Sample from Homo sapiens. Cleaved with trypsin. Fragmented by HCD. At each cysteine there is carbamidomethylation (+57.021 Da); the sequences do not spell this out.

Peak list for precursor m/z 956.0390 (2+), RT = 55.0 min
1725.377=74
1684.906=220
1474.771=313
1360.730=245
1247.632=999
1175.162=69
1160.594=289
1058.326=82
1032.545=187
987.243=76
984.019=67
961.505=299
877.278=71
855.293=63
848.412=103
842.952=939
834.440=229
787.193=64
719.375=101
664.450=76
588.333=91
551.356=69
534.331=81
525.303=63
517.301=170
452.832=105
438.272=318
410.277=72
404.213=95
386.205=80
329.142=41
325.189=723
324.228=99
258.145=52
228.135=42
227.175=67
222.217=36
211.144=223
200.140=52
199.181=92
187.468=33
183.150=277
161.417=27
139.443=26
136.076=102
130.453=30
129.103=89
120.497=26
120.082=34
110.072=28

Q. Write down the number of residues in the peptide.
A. Length: 17 residues.

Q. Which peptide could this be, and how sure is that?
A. LLPLNISQALEMALEQK, confident

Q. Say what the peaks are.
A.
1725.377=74 [?]
1684.906=220 [y_15+]
1474.771=313 [y_13+]
1360.730=245 [y_12+]
1247.632=999 [y_11+]
1175.162=69 [?]
1160.594=289 [y_10+]
1058.326=82 [?]
1032.545=187 [y_9+]
987.243=76 [?]
984.019=67 [?]
961.505=299 [y_8+]
877.278=71 [?]
855.293=63 [?]
848.412=103 [y_7+]
842.952=939 [y_15++]
834.440=229 [y_15-NH3++]
787.193=64 [?]
719.375=101 [y_6+]
664.450=76 [b_6+]
588.333=91 [y_5+]
551.356=69 [b_5+]
534.331=81 [b_5-NH3+]
525.303=63 [internal PLNIS]
517.301=170 [y_4+]
452.832=105 [?]
438.272=318 [internal LPLN]
410.277=72 [?]
404.213=95 [y_3+]
386.205=80 [y_3-H2O+]
329.142=41 [?]
325.189=723 [internal PLN]
324.228=99 [b_3+]
258.145=52 [y_2-NH3+]
228.135=42 [internal LN]
227.175=67 [b_2+]
222.217=36 [?]
211.144=223 [internal LP]
200.140=52 [internal LN-CO]
199.181=92 [a_2+]
187.468=33 [?]
183.150=277 [internal LP-CO]
161.417=27 [?]
139.443=26 [?]
136.076=102 [?]
130.453=30 [?]
129.103=89 [y_1-H2O+]
120.497=26 [?]
120.082=34 [?]
110.072=28 [?]

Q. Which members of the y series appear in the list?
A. y3, y4, y5, y6, y7, y8, y9, y10, y11, y12, y13 and y15.

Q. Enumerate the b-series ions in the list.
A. b2, b3, b5 and b6.

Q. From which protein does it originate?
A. Integrin beta-1-binding protein 2 (ITGB1BP2, Q9UKP3), residues 113 to 129.

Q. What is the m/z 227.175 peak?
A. The peak at m/z 227.175 is the ion b_2+, which here means the first 2 residues (LL), charge 1+.